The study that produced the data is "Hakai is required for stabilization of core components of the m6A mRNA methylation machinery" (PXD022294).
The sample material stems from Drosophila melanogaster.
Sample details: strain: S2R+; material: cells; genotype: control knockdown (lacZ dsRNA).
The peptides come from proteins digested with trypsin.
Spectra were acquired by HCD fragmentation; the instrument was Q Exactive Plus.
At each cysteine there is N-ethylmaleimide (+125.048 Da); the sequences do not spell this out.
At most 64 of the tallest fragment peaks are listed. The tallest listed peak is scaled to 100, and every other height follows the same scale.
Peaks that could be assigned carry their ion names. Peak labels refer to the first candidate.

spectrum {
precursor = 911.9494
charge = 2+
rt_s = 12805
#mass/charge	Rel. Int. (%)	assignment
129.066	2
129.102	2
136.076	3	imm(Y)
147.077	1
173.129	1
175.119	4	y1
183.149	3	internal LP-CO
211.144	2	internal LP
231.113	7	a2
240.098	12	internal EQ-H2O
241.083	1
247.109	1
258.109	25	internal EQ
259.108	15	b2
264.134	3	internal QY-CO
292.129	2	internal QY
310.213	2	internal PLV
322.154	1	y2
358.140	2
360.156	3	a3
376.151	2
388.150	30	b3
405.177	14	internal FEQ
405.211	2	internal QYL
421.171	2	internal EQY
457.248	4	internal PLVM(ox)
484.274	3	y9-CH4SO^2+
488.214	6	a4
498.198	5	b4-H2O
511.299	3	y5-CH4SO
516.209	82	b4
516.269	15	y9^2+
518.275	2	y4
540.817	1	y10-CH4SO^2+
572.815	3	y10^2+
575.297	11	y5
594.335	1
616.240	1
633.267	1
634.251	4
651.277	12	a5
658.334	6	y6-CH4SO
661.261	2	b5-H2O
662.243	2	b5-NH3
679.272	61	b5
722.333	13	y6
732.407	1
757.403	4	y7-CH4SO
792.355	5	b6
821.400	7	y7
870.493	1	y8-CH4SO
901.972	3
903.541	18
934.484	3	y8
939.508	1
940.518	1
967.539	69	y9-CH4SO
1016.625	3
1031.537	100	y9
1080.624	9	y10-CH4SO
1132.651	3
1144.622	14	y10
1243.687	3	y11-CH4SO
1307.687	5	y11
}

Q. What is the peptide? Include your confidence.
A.
1) (pyro)-QFEQYLPLVM(ox)GPVM(ox)R (almost certain, 99%)

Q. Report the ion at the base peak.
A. The peak at m/z 1031.537 belongs to y9, i.e. the last 9 residues (PLVMGPVMR), charge 1+.

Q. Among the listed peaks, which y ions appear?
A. y1, y2, y4, y5, y6, y7, y8, y9, y10 and y11.

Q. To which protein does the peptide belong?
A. FI07923p (Karybeta3, Q9VN44), residues 619 to 633.